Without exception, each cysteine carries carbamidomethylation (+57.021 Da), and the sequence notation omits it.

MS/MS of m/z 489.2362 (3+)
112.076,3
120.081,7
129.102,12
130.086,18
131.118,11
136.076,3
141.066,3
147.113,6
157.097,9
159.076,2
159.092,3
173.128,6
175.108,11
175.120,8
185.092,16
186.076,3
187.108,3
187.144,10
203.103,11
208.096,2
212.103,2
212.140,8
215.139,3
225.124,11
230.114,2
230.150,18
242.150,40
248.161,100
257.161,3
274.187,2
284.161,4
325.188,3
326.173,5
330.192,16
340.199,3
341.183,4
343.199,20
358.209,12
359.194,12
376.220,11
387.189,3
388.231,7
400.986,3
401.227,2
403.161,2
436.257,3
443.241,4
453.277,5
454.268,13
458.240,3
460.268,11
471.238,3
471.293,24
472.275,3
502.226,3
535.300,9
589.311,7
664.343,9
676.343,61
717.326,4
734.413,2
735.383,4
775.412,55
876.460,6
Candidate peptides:
* TLDGDQTAEFGGVR, 0.90
Formula: C61H96N18O24 | Calculated monoisotopic mass: 1464.6845 Da | Cleavages seen: 8 of 13 | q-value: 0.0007 | Protein's organism: Mycobacterium tuberculosis | Measured neutral mass: 1464.687 Da
Assignments: F immonium 120.081, y1 175.120, a2 187.144, b2 215.139, y2-NH3 257.161, y2 274.187, y7-H2O^2+ 359.194, b4 387.189, y4 388.231, y5 535.300, y6 664.343, y7 735.383

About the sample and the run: Biological source: Mycobacterium tuberculosis H37Rv. The peptides result from digestion with trypsin. Instrument: Orbitrap Eclipse.